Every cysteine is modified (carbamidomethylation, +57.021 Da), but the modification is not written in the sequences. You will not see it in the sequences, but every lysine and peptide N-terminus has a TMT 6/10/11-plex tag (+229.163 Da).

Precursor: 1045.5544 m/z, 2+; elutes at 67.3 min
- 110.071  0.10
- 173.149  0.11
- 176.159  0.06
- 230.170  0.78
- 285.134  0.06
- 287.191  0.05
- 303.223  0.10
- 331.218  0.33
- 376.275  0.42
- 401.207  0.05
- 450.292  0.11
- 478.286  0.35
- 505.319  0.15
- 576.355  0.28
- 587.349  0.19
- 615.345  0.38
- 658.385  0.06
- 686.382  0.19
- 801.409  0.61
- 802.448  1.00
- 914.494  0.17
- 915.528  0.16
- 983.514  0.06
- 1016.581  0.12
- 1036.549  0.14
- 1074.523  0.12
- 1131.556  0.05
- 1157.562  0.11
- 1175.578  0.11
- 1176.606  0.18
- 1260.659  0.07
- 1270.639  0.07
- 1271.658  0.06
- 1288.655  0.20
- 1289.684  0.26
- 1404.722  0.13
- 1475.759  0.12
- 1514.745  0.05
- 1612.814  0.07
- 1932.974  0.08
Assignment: none found
Measured neutral mass: 2089.094 Da

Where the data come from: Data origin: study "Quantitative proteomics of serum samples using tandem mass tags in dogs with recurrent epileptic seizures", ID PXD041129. Source species: Canis lupus. Sample details: material: serum. Digest: trypsin. Recorded on Q Exactive.